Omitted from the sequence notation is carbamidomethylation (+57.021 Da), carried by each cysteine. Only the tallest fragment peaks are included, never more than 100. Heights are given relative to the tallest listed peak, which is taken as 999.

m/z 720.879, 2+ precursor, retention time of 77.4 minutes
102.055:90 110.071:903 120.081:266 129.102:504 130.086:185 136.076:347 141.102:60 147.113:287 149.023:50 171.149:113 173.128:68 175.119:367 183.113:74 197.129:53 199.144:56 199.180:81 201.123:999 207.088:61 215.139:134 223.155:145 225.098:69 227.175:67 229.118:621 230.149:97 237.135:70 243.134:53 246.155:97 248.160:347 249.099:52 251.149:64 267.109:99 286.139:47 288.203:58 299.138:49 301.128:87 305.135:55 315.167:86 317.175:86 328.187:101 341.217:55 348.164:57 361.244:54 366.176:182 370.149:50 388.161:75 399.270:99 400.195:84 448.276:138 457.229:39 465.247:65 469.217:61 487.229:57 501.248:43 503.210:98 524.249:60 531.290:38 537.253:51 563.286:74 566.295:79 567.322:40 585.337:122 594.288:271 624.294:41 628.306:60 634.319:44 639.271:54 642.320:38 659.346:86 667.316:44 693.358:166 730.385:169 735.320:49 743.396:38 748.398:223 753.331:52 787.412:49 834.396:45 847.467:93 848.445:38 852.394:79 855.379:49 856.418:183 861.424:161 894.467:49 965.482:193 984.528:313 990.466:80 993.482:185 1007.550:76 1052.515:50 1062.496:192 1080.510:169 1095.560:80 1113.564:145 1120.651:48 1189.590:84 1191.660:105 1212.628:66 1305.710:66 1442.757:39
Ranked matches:
- DIVEHVYHSITK: 99%
Mods: none
Elemental formula: C65H101N17O20
Share of listed intensity explained: 69%
Backbone bonds with an ion: 10 of 11
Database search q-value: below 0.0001
Protein match: Acyl carrier protein (G4VSN6)
Order taken from the database: D1-I2
Peak labels: y1 (147.113) | y2 (248.160) | y3 (361.244) | y4 (448.276) | y5 (585.337) | y6 (748.398) | y7 (847.467) | y8 (984.528) | y9 (1113.564) | y10 (1212.628) | b2 (229.118) | b3 (328.187) | b4 (457.229) | b5 (594.288) | b6 (693.358) | b7 (856.418) | b8 (993.482) | b9 (1080.510) | y1-H2O (129.102) | y1-NH3 (130.086) | y2-H2O (230.149) | y5-H2O (567.322) | y6-H2O (730.385) | y9-H2O (1095.560) | b9-H2O (1062.496) | a2 (201.123) | a5 (566.295) | a8 (965.482) | a9 (1052.515) | internal IT-H2O (197.129) | internal HS-H2O (207.088) | internal IT (215.139) | internal HS (225.098) | internal HV (237.135) | internal EH-H2O (249.099) | internal EH (267.109) | internal YH (301.128) | internal VEH-H2O (348.164) | internal VEH (366.176) | internal YHS-H2O (370.149) | internal YHS (388.161) | internal HVY (400.195) | internal VEHV (465.247) | internal VYHS (487.229) | internal YHSI (501.248) | internal HVYH (537.253) | imm. E (102.055) | imm. H (110.071) | imm. Y (136.076)

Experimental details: Species sampled: Schistosoma mansoni. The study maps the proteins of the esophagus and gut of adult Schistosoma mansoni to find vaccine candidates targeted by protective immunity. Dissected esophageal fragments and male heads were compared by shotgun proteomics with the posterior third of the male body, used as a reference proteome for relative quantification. Experimental condition: material: male head; time: adult, 45 days after mouse infection; sex: male. The digestion used trypsin.